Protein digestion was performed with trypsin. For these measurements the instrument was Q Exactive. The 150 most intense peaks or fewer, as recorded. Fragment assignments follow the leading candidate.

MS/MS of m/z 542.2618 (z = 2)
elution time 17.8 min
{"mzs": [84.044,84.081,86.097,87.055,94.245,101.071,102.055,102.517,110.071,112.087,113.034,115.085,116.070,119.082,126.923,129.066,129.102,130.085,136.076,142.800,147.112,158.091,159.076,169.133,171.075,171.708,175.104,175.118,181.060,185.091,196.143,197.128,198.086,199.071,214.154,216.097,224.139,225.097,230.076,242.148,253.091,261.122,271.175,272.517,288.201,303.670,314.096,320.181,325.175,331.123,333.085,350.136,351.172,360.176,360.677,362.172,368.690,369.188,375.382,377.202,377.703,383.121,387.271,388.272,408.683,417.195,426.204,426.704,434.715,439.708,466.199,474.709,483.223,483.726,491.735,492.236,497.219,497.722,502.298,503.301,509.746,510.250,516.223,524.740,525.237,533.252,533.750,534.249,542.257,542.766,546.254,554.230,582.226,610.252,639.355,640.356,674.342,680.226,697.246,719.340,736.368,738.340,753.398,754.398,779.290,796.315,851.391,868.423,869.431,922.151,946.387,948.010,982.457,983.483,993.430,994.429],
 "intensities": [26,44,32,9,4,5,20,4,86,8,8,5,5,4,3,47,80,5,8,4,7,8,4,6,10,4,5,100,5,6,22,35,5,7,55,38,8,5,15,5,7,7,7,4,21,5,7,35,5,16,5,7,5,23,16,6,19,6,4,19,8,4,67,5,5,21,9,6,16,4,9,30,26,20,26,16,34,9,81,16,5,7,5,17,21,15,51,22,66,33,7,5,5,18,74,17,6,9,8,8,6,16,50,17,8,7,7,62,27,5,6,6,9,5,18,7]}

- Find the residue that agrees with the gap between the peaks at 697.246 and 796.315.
  Between the peaks lies a gap of 99.069, matching valine (V), for which the residue mass is 99.068.

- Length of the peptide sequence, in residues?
  The peptide is 9 residues long.

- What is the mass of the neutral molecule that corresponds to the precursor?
  Subtract 1.00728 from the m/z and multiply the result by 2: 1082.509 Da.

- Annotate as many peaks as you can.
  175.118 [y1], 288.201 [y2], 387.271 [y3], 502.298 [y4], 639.355 [y5], 320.181 [y5++], 753.398 [y6], 377.202 [y6++], 868.423 [y7], 434.715 [y7++], 982.457 [y8], 491.735 [y8++], 216.097 [b2], 331.123 [b3], 582.226 [b5], 697.246 [b6], 796.315 [b7], 158.091 [y1-NH3], 271.175 [y2-NH3], 736.368 [y6-NH3], 368.690 [y6-NH3++], 851.391 [y7-NH3], 426.204 [y7-NH3++], 483.223 [y8-NH3++], 198.086 [b2-H2O], 199.071 [b2-NH3], 314.096 [b3-NH3], 680.226 [b6-NH3], 779.290 [b7-NH3], 554.230 [a5], 533.252 [prec-H2O++], 533.750 [prec-NH3++], 542.257 [prec++], 225.097 [int HD-CO], 230.076 [int ND], 253.091 [int HD], 466.199 [int NHDV], 86.097 [L/I immonium], 87.055 [N immonium], 110.071 [H immonium], 112.087 [R-NH3 immonium], 369.188 [y6-NH3++ isotope], 377.703 [y6++ isotope], 388.272 [y3 isotope], 426.704 [y7-NH3++ isotope], 483.726 [y8-NH3++ isotope], 492.236 [y8++ isotope], 503.301 [y4 isotope], 534.249 [prec-NH3++ isotope], 640.356 [y5 isotope], 754.398 [y6 isotope], 869.431 [y7 isotope]

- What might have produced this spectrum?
  TNDNHDVLR 99%

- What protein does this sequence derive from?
  MACPF domain-containing protein (MEDL_42366, A0A8S3TEP1), residues 37 to 45.

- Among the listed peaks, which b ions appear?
  b2, b3, b5, b6 and b7.